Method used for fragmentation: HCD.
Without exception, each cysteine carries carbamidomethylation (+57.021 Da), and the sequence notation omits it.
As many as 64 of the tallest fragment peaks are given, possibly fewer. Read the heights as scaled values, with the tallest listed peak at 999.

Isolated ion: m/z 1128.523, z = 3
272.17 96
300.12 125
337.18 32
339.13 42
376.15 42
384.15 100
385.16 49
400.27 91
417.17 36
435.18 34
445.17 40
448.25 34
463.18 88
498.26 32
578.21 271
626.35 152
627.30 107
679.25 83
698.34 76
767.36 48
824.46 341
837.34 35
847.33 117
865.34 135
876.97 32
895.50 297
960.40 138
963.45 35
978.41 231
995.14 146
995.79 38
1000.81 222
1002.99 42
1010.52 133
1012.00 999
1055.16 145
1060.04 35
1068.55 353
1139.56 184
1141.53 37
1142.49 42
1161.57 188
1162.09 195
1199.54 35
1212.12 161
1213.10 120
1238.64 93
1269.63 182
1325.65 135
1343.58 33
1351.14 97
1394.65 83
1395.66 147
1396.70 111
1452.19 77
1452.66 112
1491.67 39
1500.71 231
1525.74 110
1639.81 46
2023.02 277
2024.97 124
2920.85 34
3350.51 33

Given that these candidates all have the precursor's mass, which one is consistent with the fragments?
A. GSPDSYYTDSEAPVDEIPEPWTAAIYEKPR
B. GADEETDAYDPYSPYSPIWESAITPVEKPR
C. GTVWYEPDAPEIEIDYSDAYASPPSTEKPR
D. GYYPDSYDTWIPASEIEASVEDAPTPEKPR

D, that is, GYYPDSYDTWIPASEIEASVEDAPTPEKPR. Count the b and y ions that match: 2 for A, 2 for B, 2 for C and 23 for D.

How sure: 99%
Interpreted peaks: 1012.00 is y19++, 1068.55 is y20++, 824.46 is y7, 895.50 is y8, 2023.02 is y19, 578.21 is int(PDSYD), 1500.71 is y27++, 1000.81 is y27+++, 1161.57 is y21++, 1139.56 is y10, 1269.63 is y23++, 1212.12 is y22++, 626.35 is y5, 1055.16 is y28+++, 1325.65 is y12, 1010.52 is y9, 300.12 is int(PDS), 1396.70 is y13, 1525.74 is y14, 627.30 is int(PASEIE), 384.15 is b3, 1351.14 is y24++, 272.17 is y2, 1238.64 is y11, 400.27 is y3, 463.18 is int(YPDS), 1394.65 is y25++, 679.25 is int(PDSYDT), 1452.19 is y26++, 376.15 is int(YPD), 1002.99 is y19-H2O++, 1060.04 is y20-NH3++, 448.25 is y8++, 1343.58 is b11-H2O, 498.26 is int(PASEI)